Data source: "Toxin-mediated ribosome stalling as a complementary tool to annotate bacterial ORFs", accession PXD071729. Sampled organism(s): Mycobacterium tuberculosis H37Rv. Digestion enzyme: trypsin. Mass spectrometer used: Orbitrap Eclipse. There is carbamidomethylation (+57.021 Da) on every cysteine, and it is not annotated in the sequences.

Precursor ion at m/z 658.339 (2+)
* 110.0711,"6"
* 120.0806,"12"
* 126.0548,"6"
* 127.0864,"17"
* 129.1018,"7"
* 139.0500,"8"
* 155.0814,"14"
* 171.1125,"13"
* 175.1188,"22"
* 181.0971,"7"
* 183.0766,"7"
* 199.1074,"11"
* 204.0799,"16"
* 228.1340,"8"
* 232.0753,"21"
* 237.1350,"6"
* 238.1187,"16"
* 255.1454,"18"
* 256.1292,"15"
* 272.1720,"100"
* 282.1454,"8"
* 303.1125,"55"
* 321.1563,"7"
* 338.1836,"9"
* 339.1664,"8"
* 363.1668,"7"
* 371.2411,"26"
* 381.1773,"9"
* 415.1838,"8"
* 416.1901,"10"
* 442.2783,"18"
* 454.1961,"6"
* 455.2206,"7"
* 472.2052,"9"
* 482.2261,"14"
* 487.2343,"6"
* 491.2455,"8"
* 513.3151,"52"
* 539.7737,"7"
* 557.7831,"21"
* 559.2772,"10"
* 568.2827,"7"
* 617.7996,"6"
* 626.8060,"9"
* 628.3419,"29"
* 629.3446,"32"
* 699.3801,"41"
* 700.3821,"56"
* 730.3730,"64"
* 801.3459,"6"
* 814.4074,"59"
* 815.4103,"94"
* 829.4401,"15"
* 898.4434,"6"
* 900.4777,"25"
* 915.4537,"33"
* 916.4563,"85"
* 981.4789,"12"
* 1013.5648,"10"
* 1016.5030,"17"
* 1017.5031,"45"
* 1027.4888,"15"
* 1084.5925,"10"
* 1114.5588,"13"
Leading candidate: CAAIAVPSNGVEK - 0.90
Mods: only the fixed ones
Elemental formula: C55H94N16O19S
Calculated monoisotopic mass: 1314.6602 Da
Bond coverage: 5 of 12
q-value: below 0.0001
Taxon: Mycobacterium tuberculosis
Precursor neutral mass: 1314.663 Da
Residues whose order the peaks leave open: C1-A2, P7-K13
Identified fragments: 730.3730 is y7 | 829.4401 is y8 +V | 900.4777 is y9 +A | 1013.5648 is y10 +I | 1084.5925 is y11 +A | 232.0753 is b2 +CA | 303.1125 is b3 +A | 487.2343 is b5 +IA | 129.1018 is y1-H2O | 204.0799 is a2